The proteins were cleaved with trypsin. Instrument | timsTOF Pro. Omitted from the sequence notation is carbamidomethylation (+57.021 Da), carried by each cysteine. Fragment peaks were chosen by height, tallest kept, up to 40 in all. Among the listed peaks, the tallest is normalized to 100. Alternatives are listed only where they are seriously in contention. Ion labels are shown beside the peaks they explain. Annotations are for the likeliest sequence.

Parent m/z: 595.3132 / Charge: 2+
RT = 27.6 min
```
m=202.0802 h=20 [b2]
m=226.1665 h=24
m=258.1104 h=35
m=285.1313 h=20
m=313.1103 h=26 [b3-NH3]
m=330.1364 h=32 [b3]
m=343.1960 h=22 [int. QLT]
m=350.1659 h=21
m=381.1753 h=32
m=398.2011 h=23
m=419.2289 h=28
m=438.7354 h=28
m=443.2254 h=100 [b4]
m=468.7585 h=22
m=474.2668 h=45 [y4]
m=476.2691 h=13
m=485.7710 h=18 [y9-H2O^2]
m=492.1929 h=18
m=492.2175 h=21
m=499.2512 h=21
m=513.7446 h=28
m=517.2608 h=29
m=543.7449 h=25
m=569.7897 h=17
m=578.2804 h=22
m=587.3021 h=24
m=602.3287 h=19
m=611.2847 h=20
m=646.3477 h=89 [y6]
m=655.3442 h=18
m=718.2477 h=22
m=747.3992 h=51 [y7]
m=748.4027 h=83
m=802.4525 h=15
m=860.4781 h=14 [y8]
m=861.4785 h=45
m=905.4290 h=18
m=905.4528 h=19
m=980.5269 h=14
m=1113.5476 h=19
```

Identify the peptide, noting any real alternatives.
SNQLTTAGELR
How sure: 0.99
Next best: none in contention

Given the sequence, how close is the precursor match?
Calculated m/z: 595.3122; error: +1.7 ppm.

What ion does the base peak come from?
The peak at m/z 443.2254 is b4: the first 4 residues (SNQL), charge 1+.

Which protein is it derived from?
Long-chain fatty acid transport protein (SAMN05444388_102519, A0A1M5JH20), residues 402 to 412.

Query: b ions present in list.
b2, b3 and b4.